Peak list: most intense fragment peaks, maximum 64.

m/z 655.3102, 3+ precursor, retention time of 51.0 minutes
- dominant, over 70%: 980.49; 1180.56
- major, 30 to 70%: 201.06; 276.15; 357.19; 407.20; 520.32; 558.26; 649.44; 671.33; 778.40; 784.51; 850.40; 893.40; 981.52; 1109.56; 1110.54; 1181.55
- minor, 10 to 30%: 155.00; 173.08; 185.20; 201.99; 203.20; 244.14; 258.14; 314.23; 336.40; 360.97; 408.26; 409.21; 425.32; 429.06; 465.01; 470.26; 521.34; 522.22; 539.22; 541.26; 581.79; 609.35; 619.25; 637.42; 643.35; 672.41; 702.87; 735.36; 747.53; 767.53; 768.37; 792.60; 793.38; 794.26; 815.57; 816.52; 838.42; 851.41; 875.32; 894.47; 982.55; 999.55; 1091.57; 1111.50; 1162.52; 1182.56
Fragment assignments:
y2 +EK 276.15
y3 +M 407.20
y4 +L 520.32
y6 +EE 778.40
y7 +D 893.40
y8 +S 980.49
y9 +E 1109.56
y10 +A 1180.56
b5 558.26
b6 +L 671.33
b7 +I 784.51
y2-H2O 258.14
y10-H2O 1162.52
y10-H2O^2 581.79
b5-NH3 541.26
a6 643.35
b6 13C 672.41
y8 13C 981.52
y9 13C 1110.54
y10 13C 1181.55
Candidate: NSLNELIAESDEELMEK (99%)
Modified residues: none
Chemical formula: C81H134N20O34S
Error: -0.2 ppm
Intensity explained: 48%
Bonds covered: 10 of 16
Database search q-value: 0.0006
Source protein: Elongation factor G (Ccel_2879, B8I873)
Protein positions: 208-224
Species: Ruminiclostridium cellulolyticum
Stretches of unproven order: N1-E5, E16-K17

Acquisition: Sample details: organism: Ruminiclostridium cellulolyticum + Desulfovibrio vulgaris + Methanospirillum hungatei + Methanosaeta concilii; strain: H10 + Hildenborough + JF-1 + GP6; material: cells (quad-culture cell pellet); medium: modified VM medium with 10 g/L cellulose. The digest was prepared with trypsin. Peptides were fragmented with HCD and the spectra were recorded on LTQ Orbitrap Elite. Expect fragment mass errors of up to 0.5 m/z.